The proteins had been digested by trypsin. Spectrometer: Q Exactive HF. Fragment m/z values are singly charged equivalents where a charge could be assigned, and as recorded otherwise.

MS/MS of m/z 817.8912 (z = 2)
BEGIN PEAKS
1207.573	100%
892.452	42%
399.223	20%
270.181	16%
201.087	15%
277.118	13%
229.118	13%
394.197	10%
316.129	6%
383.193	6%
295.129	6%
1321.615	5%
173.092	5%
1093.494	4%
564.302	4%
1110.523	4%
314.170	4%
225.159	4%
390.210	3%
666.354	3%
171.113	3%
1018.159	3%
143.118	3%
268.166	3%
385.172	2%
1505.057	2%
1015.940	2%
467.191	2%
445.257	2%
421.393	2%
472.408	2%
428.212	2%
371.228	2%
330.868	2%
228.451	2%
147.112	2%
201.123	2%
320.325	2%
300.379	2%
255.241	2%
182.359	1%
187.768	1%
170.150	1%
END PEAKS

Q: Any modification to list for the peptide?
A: Affirmative: dioxidation on W6.

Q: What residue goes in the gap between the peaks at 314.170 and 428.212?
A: The step is 114.042; asparagine (N) has residue mass 114.043 and matches it.

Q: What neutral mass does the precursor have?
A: Take the m/z, subtract 1.00728, multiply what remains by 2, and you get 1633.768 Da.

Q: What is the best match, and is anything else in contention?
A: AELNPW[Dioxidation]PEYINTR
Match probability: 0.90

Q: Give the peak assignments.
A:
1207.57,y9+
892.45,y7+
201.09,b2+
316.13,internal-PW[Dioxidation]
1321.62,y10+
173.09,a2+
1093.49,y8-NH3+
1110.52,y8+
314.17,b3+
390.21,y3+
666.35,y5+
428.21,b4+